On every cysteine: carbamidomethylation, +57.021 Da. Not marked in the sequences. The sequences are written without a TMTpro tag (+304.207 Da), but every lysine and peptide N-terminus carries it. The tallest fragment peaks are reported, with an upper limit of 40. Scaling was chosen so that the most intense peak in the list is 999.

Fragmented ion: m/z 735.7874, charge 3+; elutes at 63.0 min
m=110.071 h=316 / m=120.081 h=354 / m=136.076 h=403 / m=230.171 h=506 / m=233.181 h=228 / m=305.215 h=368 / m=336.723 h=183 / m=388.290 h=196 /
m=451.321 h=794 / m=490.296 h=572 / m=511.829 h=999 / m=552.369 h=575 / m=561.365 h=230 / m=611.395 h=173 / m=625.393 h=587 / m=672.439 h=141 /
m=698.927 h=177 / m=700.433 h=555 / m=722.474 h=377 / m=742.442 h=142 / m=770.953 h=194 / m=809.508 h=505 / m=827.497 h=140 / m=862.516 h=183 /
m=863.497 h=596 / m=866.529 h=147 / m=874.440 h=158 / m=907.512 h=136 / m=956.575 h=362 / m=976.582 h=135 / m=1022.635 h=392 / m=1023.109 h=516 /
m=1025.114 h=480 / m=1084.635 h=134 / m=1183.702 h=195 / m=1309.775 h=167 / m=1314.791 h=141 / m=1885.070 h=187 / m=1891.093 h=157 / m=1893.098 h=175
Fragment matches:
| m/z | ion |
|---|---|
| 120.081 | Imm-F |
| 305.215 | whole tag |
| 451.321 | y1 |
| 511.829 | b4^2+ |
| 552.369 | y2 |
| 561.365 | b5^2+ |
| 625.393 | b6^2+ |
| 698.927 | b7^2+ |
| 722.474 | y4 |
| 742.442 | b8^2+ |
| 770.953 | b9^2+ |
| 809.508 | y5 |
| 827.497 | b10^2+ |
| 956.575 | y6 |
| 1084.635 | y7 |
| 1183.702 | y8 |
Putative peptide: GKLDVQFSGLTK (confidence 99%)
Formula: C82[13C]21H172N18[15N]6O27 | Explained intensity: 47% | Bonds covered: 8 of 11 | Measured neutral mass: 2204.340 Da | Residues the ladder does not order: G1-D4

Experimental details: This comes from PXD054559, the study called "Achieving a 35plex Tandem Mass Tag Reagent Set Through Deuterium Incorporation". Derived from Homo sapiens. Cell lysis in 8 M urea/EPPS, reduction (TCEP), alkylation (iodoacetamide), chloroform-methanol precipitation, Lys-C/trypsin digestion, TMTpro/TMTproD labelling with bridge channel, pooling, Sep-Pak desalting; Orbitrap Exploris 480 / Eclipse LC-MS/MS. The sample: material: cells. Proteolysis was carried out with trypsin. Fragmentation type: HCD.